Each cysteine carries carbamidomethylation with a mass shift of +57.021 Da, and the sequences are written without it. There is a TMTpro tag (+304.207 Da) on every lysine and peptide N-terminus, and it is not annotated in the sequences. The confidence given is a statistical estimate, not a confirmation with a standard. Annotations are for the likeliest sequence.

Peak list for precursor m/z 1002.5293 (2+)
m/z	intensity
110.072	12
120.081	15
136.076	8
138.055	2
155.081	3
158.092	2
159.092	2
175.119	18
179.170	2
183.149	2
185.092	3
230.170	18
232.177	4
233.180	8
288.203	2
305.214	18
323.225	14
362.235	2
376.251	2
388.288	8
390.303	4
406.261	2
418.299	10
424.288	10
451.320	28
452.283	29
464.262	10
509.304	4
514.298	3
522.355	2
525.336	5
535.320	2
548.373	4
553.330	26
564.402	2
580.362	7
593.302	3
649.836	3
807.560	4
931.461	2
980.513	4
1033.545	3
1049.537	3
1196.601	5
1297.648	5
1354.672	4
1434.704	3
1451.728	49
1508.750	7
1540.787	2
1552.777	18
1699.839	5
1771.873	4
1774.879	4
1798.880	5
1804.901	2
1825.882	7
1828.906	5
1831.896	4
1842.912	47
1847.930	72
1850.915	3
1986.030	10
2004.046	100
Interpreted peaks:
* 175.119 = y(1)
* 464.262 = y(4)
* 593.302 = y(5)
* 1049.537 = y(9)
* 1196.601 = y(10)
* 1297.648 = y(11)
* 1354.672 = y(12)
* 1451.728 = y(13)
* 1552.777 = y(14)
* 452.283 = b(1)
* 553.330 = b(2)
* 1540.787 = b(11)
* 158.092 = y(1)-NH3
* 931.461 = y(8)-NH3
* 1434.704 = y(13)-NH3
* 535.320 = b(2)-H2O
* 424.288 = a(1)
* 525.336 = a(2)
* 2004.046 = precursor
* 120.081 = F immonium
* 305.214 = cleaved tag
ID: FTPGTFTNQIQ[Deamidated]AAFR
Estimated confidence: 98%
Formula: C86[13C]7H139N21[15N]2O26; Theoretical neutral mass: 2003.0437 Da; Share of listed intensity explained: 49%; Organism: Python bivittatus; Neutral mass: 2003.044 Da; Order not fixed by the main ion series: T7-I10, A12-F14

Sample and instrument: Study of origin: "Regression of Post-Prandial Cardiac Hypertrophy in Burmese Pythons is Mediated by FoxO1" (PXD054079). The sample material stems from Python bivittatus. The sample: material: heart ventricle tissue; mixed: pooled feeding timepoints (TMT multiplex). Enzyme: trypsin. Spectra were acquired on Q Exactive HF-X. Note that fragments of known charge are reported as if singly charged.